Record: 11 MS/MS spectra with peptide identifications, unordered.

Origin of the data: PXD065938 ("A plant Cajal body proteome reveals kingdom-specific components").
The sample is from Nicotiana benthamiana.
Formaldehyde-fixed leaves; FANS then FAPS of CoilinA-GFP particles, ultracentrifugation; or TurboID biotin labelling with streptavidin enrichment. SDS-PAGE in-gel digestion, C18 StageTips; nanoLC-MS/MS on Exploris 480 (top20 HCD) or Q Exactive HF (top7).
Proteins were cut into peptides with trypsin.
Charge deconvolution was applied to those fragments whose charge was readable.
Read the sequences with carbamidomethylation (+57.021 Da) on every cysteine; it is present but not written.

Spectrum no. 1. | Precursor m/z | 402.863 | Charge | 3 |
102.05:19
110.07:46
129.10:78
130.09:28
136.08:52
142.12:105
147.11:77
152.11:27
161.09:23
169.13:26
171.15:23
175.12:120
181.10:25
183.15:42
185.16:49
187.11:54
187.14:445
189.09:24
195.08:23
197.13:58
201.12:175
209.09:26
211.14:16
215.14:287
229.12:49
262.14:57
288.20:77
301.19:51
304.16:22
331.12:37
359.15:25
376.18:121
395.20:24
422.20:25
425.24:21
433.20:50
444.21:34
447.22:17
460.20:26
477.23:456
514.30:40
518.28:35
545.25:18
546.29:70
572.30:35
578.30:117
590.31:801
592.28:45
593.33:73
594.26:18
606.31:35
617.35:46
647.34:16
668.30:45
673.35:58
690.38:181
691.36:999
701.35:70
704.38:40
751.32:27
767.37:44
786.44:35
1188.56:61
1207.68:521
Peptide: QPDVVDDHPGK - 90%
Mods: none; Order not fixed by the main ion series: Q1-V4, D6-H8, P9-G10
Peak labels: 110.07: Imm-H, 129.10: y(1)-H2O, 130.09: y(1)-NH3, 147.11: y(1), 187.11: y(2)-NH3, 209.09: b(2)-NH3, 301.19: y(3), 422.20: b(4)-H2O, 668.30: y(6), 751.32: b(7)-H2O, 767.37: y(7)

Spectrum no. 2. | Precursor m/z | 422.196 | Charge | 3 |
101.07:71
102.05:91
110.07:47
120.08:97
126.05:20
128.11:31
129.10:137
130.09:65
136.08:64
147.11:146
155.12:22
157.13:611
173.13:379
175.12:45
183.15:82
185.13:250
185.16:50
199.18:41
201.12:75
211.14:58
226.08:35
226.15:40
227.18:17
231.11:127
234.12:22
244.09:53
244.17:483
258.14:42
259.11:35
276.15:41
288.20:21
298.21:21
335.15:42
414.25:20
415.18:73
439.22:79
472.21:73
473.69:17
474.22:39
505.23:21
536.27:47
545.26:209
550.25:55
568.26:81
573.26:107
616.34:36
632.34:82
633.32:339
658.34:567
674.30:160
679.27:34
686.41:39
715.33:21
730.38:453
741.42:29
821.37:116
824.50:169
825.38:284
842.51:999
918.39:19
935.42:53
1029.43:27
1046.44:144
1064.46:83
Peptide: TVENFTTHCR - 99%
Mods: only the fixed ones; Order not fixed by the main ion series: T1-V2
Peak labels: 102.05: Imm-E, 110.07: Imm-H, 120.08: Imm-F, 173.13: a(2), 175.12: y(1), 201.12: b(2), 335.15: y(2), 472.21: y(3), 573.26: y(4), 674.30: y(5), 821.37: y(6), 918.39: y(7)-NH3, 935.42: y(7), 1046.44: y(8)-H2O, 1064.46: y(8)

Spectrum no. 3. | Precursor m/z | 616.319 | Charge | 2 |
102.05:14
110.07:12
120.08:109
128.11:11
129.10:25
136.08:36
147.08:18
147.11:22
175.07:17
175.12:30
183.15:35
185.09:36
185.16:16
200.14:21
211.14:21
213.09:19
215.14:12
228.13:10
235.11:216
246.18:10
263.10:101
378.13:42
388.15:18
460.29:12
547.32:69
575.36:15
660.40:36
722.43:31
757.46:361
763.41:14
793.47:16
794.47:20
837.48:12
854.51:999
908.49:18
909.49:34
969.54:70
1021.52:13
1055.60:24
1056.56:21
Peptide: DFDPPISALTR - 99%
Mods: none; Order not fixed by the main ion series: D1-F2, A8-T10
Peak labels: 120.08: Imm-F, 175.12: y(1), 183.15: int(PI-CO), 185.09: int(DP-CO), 211.14: int(PI), 213.09: int(DP), 215.14: int(LT), 235.11: a(2), 263.10: b(2), 378.13: b(3), 460.29: y(4), 547.32: y(5), 660.40: y(6), 757.46: y(7), 837.48: y(8)-NH3, 854.51: y(8), 969.54: y(9)

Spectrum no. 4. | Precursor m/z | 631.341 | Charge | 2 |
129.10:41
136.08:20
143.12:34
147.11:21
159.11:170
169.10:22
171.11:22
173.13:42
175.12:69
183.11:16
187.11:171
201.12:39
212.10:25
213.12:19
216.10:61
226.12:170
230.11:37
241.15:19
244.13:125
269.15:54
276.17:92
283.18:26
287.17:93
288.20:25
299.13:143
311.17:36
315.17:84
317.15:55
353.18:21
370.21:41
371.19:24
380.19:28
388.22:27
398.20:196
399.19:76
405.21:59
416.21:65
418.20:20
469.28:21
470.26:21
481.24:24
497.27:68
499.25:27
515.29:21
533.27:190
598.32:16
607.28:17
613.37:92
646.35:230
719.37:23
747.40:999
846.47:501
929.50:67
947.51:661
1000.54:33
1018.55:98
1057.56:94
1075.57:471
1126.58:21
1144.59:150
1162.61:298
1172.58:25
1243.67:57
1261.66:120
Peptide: VSGATVTIQETR - 99%
Mods: none; Order not fixed by the main ion series: none
Peak labels: 159.11: a(2), 169.10: b(2)-H2O, 173.13: int(TV-CO), 175.12: y(1), 183.11: int(TV-H2O), 187.11: b(2), 201.12: int(TV), 212.10: int(GAT-H2O), 216.10: int(SGA), 226.12: b(3)-H2O, 230.11: int(GAT), 244.13: b(3), 276.17: y(2), 287.17: a(4), 315.17: b(4), 317.15: int(SGAT), 353.18: int(IQE-H2O), 371.19: int(IQE), 388.22: a(5), 398.20: b(5)-H2O, 405.21: y(3), 416.21: b(5), 497.27: b(6)-H2O, 515.29: b(6), 533.27: y(4), 598.32: b(7)-H2O, 646.35: y(5), 747.40: y(6), 846.47: y(7), 929.50: y(8)-H2O, 947.51: y(8), 1000.54: y(9)-H2O, 1018.55: y(9), 1057.56: y(10)-H2O, 1075.57: y(10), 1144.59: y(11)-H2O, 1162.61: y(11)

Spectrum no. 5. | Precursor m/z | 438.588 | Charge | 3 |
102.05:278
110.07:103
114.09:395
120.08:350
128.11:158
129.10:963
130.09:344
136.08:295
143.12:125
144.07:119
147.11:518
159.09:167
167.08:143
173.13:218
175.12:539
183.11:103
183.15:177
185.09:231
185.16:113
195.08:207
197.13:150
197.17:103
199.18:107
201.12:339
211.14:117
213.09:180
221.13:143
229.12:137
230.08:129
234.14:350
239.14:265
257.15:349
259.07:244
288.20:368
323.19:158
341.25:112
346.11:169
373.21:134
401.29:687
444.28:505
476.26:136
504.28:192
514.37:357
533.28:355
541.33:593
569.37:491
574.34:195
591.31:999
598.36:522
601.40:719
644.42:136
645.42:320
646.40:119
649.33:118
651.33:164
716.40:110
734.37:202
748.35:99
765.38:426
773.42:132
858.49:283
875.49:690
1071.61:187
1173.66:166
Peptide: KVLLDM[Oxidation]GPPISK - 99%
Mods: oxidation on M6; Order not fixed by the main ion series: K1-L3, L4-D5, P9-I10
Peak labels: 129.10: y(1)-H2O, 130.09: y(1)-NH3, 147.11: y(1), 211.14: b(2)-NH3, 234.14: y(2), 341.25: b(3), 444.28: y(4), 541.33: y(5), 569.37: b(5), 598.36: y(6), 716.40: b(6), 773.42: b(7)

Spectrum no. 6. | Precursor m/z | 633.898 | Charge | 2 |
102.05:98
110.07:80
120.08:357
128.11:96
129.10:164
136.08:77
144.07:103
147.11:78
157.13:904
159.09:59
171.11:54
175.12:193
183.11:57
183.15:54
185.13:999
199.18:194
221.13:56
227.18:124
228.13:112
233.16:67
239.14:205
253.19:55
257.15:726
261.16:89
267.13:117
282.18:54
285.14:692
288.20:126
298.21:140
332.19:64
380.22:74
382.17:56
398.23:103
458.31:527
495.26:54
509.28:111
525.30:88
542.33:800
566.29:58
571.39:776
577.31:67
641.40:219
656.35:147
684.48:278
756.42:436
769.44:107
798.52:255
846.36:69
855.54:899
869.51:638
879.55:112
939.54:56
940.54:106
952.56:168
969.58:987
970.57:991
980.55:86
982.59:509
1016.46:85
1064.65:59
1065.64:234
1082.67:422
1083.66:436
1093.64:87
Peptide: ALLNGNILGLIR - 99%
Mods: none; Order not fixed by the main ion series: A1-L2, G9-L10
Peak labels: 157.13: a(2), 171.11: int(LG), 175.12: y(1), 185.13: b(2), 199.18: int(LL-CO), 227.18: int(LL), 228.13: int(LN), 288.20: y(2), 298.21: b(3), 458.31: y(4), 566.29: b(6)-NH3, 571.39: y(5), 684.48: y(6), 798.52: y(7), 855.54: y(8), 952.56: y(9)-NH3, 969.58: y(9), 1065.64: y(10)-NH3, 1082.67: y(10)

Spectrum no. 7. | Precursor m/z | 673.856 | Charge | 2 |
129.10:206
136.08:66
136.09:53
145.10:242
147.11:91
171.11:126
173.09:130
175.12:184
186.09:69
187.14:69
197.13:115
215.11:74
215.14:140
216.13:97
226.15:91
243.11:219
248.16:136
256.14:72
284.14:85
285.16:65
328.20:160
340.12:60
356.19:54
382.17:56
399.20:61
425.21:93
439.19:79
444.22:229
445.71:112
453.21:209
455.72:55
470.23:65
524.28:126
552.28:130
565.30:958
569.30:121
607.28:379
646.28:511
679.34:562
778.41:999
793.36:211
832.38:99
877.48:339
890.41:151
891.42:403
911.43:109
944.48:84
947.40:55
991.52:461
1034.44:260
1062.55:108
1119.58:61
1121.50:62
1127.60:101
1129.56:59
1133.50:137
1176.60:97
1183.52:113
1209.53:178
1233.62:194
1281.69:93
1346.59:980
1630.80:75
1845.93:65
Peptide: LGGGANVVNPGYTK - 99%
Mods: none; Order not fixed by the main ion series: P10-Y12
Peak labels: 129.10: y(1)-H2O, 136.08: Imm-Y, 147.11: y(1), 171.11: b(2), 186.09: int(AN), 243.11: int(GAN), 248.16: y(2), 285.16: b(4), 328.20: a(5), 356.19: b(5), 453.21: b(6)-NH3, 470.23: b(6), 552.28: b(7)-NH3, 565.30: y(5), 569.30: b(7), 679.34: y(6), 778.41: y(7), 877.48: y(8), 991.52: y(9), 1062.55: y(10), 1119.58: y(11), 1176.60: y(12), 1233.62: y(13)

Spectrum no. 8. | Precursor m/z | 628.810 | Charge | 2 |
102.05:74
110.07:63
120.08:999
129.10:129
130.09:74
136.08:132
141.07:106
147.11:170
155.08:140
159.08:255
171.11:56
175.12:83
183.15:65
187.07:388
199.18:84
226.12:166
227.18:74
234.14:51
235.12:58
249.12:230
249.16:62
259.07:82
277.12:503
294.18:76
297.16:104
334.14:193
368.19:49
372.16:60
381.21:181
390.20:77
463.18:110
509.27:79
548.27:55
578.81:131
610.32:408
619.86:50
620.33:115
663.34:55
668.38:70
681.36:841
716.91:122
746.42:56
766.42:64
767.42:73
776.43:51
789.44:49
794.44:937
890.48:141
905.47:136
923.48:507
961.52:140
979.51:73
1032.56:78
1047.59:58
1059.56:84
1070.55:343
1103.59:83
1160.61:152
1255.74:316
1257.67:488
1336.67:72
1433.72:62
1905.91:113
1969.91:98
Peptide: GEFELATQSFK - 99%
Mods: none; Order not fixed by the main ion series: G1-E2
Peak labels: 102.05: Imm-E, 120.08: Imm-F, 129.10: y(1)-H2O, 130.09: y(1)-NH3, 147.11: y(1), 159.08: a(2), 187.07: b(2), 249.12: int(EF-CO), 277.12: int(EF), 294.18: y(2), 334.14: b(3), 381.21: y(3), 390.20: int(FEL), 463.18: b(4), 509.27: y(4), 610.32: y(5), 663.34: y(6)-H2O, 681.36: y(6), 776.43: y(7)-H2O, 794.44: y(7), 905.47: y(8)-H2O, 923.48: y(8), 1070.55: y(9)

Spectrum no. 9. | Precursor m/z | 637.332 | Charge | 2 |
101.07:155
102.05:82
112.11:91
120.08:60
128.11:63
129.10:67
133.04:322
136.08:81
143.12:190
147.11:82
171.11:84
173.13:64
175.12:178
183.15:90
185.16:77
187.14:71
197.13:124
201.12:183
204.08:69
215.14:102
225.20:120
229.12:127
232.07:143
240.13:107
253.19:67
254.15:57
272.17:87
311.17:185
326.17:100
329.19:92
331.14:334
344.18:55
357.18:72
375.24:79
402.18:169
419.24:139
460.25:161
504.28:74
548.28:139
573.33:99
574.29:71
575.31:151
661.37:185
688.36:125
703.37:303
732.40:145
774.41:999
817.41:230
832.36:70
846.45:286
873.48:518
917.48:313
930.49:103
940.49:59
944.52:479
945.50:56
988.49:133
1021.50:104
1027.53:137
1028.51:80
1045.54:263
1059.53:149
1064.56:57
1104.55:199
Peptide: VEQANALEFPR - 99%
Mods: none; Order not fixed by the main ion series: V1-E2
Peak labels: 101.07: Imm-Q, 102.05: Imm-E, 120.08: Imm-F, 175.12: y(1), 201.12: a(2), 229.12: b(2), 272.17: y(2), 357.18: b(3), 419.24: y(3), 548.28: y(4), 661.37: y(5), 732.40: y(6), 846.45: y(7), 917.48: y(8), 1027.53: y(9)-H2O, 1028.51: y(9)-NH3, 1045.54: y(9)

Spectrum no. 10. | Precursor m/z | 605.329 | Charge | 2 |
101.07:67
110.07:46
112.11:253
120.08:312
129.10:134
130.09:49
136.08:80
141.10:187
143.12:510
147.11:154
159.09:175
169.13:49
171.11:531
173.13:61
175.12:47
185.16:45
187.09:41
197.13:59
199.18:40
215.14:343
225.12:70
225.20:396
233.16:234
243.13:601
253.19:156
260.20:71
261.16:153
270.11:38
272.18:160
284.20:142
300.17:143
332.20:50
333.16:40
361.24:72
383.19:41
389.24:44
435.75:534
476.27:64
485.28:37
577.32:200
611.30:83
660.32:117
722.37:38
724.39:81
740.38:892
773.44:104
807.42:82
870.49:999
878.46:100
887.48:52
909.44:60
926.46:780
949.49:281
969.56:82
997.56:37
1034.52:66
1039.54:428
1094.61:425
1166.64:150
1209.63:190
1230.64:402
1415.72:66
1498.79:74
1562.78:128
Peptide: AVLWYTDTLK - 99%
Mods: none; Order not fixed by the main ion series: A1-V2
Peak labels: 129.10: y(1)-H2O, 130.09: y(1)-NH3, 136.08: Imm-Y, 143.12: a(2), 147.11: y(1), 159.09: Imm-W, 171.11: b(2), 260.20: y(2), 284.20: b(3), 361.24: y(3), 476.27: y(4), 577.32: y(5), 722.37: y(6)-H2O, 740.38: y(6), 909.44: y(7)-NH3, 926.46: y(7), 1039.54: y(8)

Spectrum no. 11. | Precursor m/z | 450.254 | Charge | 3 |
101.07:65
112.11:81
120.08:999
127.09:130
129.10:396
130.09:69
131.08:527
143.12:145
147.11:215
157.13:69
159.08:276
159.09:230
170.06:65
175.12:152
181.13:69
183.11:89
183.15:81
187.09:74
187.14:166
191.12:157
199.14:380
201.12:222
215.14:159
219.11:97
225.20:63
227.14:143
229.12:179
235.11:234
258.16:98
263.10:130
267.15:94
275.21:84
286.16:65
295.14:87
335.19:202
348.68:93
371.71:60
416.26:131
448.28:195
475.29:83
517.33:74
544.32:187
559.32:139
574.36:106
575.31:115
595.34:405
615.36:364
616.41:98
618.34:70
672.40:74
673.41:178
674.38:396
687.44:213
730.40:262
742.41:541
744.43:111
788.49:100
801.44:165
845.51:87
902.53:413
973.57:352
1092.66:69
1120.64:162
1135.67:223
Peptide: LDFAGTQVEIKK - 99%
Mods: none; Order not fixed by the main ion series: T6-V8, E9-I10
Peak labels: 101.07: Imm-Q, 120.08: Imm-F, 129.10: y(1)-H2O, 130.09: y(1)-NH3, 147.11: y(1), 201.12: a(2), 229.12: b(2), 275.21: y(2), 517.33: y(4), 618.34: y(11)²⁺, 845.51: y(7), 902.53: y(8), 973.57: y(9), 1120.64: y(10)